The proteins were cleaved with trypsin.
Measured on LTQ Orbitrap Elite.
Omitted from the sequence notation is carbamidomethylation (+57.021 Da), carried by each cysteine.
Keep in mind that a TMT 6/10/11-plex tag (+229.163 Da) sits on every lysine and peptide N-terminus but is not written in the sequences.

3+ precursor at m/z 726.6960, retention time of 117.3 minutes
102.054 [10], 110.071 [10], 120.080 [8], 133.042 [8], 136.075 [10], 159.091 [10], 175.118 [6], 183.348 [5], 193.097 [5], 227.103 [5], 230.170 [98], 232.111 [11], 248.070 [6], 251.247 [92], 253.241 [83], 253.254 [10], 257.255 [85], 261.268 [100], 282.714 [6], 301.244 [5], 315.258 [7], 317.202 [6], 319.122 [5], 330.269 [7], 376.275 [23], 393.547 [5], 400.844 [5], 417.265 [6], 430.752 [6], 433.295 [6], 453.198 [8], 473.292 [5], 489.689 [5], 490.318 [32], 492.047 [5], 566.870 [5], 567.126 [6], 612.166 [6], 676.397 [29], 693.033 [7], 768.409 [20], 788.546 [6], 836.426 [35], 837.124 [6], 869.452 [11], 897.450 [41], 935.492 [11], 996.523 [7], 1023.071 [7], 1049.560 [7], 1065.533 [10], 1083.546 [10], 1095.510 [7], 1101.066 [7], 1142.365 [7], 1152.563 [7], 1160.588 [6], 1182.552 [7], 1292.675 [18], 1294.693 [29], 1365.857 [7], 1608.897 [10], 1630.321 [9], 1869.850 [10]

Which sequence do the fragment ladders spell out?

A precursor at m/z 726.6960 with charge 3+ means a neutral mass of 2177.066 Da.

Start at 19.018 (water plus a proton) and follow the y series from the C-terminus:
y1 376.275: +357.257 = K(+229.16)
y2 490.318: +114.043 = N
y3 676.397: +186.079 = W
y4 836.426: +160.029 = C(+57.02)
y5 935.492: +99.066 = V
y7 1182.552: +247.060 = possibly C(+57.02) + S
Final y -> MH+: 995.52 = a gap, not read here

b-ion series, N-terminus onward, starting at 1.007 (a proton):
b1 317.202: +316.195 = S with the terminal +229.16
b? 768.409: +451.207 = a gap, not read here
b? 897.450: +129.041 = E
b? 996.523: +99.073 = V
b? 1083.546: +87.023 = S

b 1083.546 plus y 935.492 differs from the neutral mass plus two protons by 160.04 = C(+57.02)

Combined: S[451.207]EVSCVCWNK. These steps give only the mass of each gap.

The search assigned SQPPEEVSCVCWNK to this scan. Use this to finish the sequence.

451.207: QPPE, 451.207 by calculation
The peptide's calculated mass is 2177.065 Da.

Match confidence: near certain, 99%
Annotation:
376.275  y1 +K
490.318  y2 +N
676.397  y3 +W
836.426  y4 +C
935.492  y5 +V
1182.552  y7 +SC
317.202  b1 +S
768.409  b5
897.450  b6 +E
996.523  b7 +V
1083.546  b8 +S
473.292  y2-17
1065.533  b8-18
417.265  a2
869.452  a6
453.198  internal PPEE
102.054  Imm-E
133.042  Imm-C(cam)
159.091  Imm-W
230.170  tag ion